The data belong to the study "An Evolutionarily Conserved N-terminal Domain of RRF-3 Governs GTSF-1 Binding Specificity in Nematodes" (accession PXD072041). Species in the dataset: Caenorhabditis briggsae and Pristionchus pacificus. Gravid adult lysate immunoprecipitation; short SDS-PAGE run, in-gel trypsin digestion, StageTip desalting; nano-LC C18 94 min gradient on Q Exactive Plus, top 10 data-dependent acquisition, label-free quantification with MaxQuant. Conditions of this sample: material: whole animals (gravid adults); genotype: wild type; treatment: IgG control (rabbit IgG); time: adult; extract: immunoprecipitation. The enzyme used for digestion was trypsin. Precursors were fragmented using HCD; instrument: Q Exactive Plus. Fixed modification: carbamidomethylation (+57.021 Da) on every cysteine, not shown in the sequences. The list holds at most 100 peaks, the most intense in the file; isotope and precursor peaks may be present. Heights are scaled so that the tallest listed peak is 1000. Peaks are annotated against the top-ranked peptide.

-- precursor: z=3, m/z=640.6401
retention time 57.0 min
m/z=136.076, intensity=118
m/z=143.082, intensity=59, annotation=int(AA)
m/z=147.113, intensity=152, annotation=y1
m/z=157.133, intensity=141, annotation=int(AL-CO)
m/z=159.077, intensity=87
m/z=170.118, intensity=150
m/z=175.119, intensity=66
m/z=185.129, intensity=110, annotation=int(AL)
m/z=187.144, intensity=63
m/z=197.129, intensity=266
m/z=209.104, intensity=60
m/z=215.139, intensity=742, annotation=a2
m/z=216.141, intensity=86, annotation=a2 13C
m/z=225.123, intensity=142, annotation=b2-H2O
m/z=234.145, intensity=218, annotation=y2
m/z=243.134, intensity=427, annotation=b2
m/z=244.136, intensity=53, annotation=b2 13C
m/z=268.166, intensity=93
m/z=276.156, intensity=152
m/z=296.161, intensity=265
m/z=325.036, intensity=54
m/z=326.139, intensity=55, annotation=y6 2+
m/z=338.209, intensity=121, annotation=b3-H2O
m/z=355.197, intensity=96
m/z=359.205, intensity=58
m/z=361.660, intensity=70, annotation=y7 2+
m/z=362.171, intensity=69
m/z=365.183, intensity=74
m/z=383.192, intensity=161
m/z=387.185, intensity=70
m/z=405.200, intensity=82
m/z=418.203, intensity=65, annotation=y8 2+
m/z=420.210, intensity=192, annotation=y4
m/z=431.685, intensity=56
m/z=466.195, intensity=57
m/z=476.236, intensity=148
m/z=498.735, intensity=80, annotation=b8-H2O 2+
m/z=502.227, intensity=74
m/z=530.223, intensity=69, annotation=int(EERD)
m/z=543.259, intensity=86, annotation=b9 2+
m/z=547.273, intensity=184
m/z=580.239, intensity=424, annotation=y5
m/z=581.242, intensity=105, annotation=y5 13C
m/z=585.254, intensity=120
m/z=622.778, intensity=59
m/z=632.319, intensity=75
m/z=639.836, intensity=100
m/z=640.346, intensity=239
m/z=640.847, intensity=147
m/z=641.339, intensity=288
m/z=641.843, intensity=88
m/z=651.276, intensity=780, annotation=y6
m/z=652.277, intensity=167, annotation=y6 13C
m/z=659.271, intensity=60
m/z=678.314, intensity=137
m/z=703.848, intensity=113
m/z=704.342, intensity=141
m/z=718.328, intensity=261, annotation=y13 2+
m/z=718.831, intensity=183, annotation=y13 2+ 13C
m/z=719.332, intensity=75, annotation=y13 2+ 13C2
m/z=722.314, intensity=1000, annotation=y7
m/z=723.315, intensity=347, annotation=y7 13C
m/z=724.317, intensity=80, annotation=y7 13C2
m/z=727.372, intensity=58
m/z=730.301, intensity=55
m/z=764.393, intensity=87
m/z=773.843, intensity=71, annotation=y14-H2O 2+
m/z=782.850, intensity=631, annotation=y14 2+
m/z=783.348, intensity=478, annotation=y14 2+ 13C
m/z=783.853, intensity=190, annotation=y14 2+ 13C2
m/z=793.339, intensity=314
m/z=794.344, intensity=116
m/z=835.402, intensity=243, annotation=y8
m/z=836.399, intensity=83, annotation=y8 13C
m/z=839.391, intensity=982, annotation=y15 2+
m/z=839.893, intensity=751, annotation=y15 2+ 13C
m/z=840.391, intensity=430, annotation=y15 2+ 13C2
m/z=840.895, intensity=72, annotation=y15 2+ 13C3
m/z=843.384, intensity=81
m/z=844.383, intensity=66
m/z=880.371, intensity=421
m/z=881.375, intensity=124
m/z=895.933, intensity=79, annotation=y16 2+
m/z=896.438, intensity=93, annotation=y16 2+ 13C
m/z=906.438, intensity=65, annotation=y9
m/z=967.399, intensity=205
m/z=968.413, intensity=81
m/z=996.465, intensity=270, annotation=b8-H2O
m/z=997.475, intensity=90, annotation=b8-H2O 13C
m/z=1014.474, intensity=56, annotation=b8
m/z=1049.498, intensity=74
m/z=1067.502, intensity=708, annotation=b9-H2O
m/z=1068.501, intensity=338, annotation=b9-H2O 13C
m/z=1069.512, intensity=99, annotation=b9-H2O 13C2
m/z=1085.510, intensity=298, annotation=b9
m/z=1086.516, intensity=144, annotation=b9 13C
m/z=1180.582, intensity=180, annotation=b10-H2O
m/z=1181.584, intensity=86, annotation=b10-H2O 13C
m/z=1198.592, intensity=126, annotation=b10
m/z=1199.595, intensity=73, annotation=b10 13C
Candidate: ELLEERDEALAACGESK (0.99)
Calculated mass: 1918.8942 Da | Mass error: +2.2 ppm | Explained intensity: 69% | Bonds covered: 12 of 16 | Source protein: Malate dehydrogenase (WBGene00118357, A0A2A6CAB5) | Residues: 323-339 | Neutral mass: 1918.898 Da | Order not fixed by the main ion series: E5-E8, G14-E15